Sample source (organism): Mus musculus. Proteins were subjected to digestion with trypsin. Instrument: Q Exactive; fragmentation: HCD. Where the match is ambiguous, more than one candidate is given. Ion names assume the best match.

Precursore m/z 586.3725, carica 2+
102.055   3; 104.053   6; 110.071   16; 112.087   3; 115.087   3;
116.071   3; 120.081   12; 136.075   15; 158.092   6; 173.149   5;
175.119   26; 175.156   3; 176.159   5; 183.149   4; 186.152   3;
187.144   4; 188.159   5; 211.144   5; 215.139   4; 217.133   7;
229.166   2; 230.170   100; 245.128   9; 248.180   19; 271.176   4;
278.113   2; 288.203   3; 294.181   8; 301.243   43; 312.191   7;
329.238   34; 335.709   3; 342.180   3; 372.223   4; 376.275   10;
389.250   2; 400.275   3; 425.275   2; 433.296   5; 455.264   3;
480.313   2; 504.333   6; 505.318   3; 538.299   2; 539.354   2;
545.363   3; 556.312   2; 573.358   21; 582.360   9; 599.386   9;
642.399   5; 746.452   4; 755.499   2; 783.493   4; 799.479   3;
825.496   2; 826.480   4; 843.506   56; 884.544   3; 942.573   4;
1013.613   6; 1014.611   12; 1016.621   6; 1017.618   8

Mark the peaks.
- y1 +R, 175.119
- y2 +L, 288.203
- y3 +T, 389.250
- y5 +PL, 599.386
- y6 +F, 746.452
- y7 +P, 843.506
- b1 +[TMT6plex]-V, 329.238
- b3 +PF, 573.358
- b5 +PL, 783.493
- b6 +T, 884.544
- y1-17, 158.092
- y2-17, 271.176
- y3-17, 372.223
- y5-17, 582.360
- y7-18, 825.496
- y7-17, 826.480
- a1, 301.243
- a3, 545.363
- a5, 755.499
- int(PL-28), 183.149
- int(LT-28), 187.144
- int(PL), 211.144
- int(LT), 215.139
- int(PF-28), 217.133
- int(PF), 245.128
- int(PLT-18), 294.181
- int(PLT), 312.191
- int(PFP), 342.180
- int(PLTL), 425.275
- int(PFPL), 455.264
- int(PFPLT), 556.312
- immonium R-17, 112.087
- immonium F, 120.081
- intact tag, 230.170

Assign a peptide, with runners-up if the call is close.
[TMT6plex]-VPFPLTLR [almost certain, 99%]

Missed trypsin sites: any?
None present.

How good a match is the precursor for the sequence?
Theory gives m/z 586.3737; the error is then -2.0 ppm.

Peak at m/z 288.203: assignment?
The identity of the m/z 288.203 peak is y2: the last 2 residues (LR), charge 1+.